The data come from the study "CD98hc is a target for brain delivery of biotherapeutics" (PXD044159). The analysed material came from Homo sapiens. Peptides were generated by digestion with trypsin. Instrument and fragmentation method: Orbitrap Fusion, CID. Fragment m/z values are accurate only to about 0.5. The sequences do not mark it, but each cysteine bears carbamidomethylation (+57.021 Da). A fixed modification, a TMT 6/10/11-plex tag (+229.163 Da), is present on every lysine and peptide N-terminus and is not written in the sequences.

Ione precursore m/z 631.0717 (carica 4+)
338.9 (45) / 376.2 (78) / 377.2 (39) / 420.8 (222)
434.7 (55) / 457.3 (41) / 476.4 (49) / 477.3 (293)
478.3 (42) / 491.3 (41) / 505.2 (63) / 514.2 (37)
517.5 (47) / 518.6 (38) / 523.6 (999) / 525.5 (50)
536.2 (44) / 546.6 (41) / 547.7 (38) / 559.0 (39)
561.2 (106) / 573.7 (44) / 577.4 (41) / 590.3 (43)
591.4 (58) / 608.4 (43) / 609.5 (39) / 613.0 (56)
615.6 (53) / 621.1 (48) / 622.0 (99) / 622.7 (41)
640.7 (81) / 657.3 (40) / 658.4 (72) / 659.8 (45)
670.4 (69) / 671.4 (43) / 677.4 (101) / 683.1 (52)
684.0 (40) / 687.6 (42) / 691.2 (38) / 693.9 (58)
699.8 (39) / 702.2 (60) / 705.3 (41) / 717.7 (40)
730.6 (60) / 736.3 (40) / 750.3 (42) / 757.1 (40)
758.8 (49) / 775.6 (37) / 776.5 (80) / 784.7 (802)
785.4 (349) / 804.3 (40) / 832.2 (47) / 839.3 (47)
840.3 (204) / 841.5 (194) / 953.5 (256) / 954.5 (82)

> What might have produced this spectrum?
GLNYYLPMVEEDEHEPK [secure]

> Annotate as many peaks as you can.
523.6 is y11^3 | 784.7 is y11^2 | 477.3 is b6^2 | 953.5 is b6 | 420.8 is b5^2 | 840.3 is b5 | 677.4 is b4 | 954.5 is b6+i | 640.7 is b9^2 | 376.2 is y1 | 514.2 is b3

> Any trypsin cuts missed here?
Count: 0.

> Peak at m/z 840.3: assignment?
The peak at m/z 840.3 is the ion b5, which here means the first 5 residues (GLNYY), charge 1+.

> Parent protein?
Spectrin alpha chain, erythrocytic 1 (SPTA1, P02549), residues 2302 to 2318.